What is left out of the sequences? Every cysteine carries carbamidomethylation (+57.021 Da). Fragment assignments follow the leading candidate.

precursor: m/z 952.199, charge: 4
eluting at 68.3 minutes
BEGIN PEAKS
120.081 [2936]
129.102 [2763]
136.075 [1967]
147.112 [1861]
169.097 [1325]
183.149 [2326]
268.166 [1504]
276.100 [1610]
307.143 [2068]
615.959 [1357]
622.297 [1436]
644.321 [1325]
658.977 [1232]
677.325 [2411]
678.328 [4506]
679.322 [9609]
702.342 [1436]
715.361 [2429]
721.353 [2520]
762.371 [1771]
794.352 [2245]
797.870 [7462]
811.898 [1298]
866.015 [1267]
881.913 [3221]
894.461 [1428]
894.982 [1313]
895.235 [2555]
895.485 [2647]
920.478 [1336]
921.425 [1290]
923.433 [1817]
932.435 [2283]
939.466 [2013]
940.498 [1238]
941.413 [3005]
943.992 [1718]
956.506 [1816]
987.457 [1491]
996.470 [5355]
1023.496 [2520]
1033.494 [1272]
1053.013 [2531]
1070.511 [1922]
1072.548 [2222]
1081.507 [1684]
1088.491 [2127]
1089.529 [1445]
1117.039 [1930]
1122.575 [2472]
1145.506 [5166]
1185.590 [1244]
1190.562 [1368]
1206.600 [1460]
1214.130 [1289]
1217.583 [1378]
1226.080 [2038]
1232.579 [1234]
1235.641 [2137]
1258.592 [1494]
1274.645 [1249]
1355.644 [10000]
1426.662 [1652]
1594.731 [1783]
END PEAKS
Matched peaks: imm(F) at 120.081, y1-H2O at 129.102, y1 at 147.112, b2-NH3 at 169.097, internal PLG at 268.166, internal GAM[Oxidation] at 276.100, y2 at 307.143, b6 at 644.321, internal PLGFFD at 677.325, y12²⁺ at 678.328, y6 at 679.322, b22³⁺ at 702.342, b7 at 715.361, b23³⁺ at 721.353, y7 at 794.352, b17²⁺ at 797.870, b19²⁺ at 881.913, b20-H2O²⁺ at 923.433, b20²⁺ at 932.435, y8 at 941.413, b21-H2O²⁺ at 987.457, b21²⁺ at 996.470, b22²⁺ at 1053.013, b23²⁺ at 1081.507, y9 at 1088.491, b24²⁺ at 1117.039, y10 at 1145.506, b25²⁺ at 1190.562, b26²⁺ at 1226.080, y11 at 1258.592, y12 at 1355.644, y13 at 1426.662, b17 at 1594.731
Shortlist:
1. KGEETVAGKGGGSSSFDPATQIGAM[Oxidation]APLGFFDPAGFCK 0.99
PTMs: oxidation on M25
Monoisotopic mass: 3804.7764 Da
Share of listed intensity explained: 65%
Cleavages seen: 19 of 37
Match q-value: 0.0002
Observed mass: 3804.767 Da
Order not fixed by the main ion series: K1-V6, G8-D17, P18-A19, P33-F36

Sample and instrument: Cleaved with trypsin. The experiment used HCD for fragmentation.